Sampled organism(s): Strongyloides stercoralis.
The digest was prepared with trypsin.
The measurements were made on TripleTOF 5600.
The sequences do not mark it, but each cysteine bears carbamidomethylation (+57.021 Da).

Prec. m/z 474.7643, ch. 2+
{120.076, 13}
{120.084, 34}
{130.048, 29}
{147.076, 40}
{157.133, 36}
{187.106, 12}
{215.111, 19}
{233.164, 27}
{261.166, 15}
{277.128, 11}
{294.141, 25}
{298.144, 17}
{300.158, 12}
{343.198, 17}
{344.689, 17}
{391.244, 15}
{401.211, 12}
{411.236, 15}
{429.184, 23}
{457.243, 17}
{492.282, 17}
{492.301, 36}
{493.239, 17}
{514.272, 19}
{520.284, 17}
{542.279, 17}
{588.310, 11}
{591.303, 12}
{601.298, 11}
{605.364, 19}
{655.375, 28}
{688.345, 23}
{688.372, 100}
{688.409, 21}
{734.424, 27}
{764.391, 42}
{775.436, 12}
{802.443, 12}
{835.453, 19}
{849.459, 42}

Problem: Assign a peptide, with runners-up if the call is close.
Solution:
#1 AITGLQAFQ | 0.99

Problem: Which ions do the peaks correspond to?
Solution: y1 = 147.076, y2 = 294.141, y4 = 493.239, y7 = 764.391, b4 = 343.198, b7 = 655.375, b8 = 802.443, y1-17 = 130.048, a2 = 157.133

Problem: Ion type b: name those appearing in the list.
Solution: b4, b7 and b8.

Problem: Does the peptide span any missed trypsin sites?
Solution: Count: 0.

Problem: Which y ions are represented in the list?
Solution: y1, y2, y4 and y7.

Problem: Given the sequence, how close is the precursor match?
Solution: Calculation gives m/z 474.7611, hence an error of +6.8 ppm.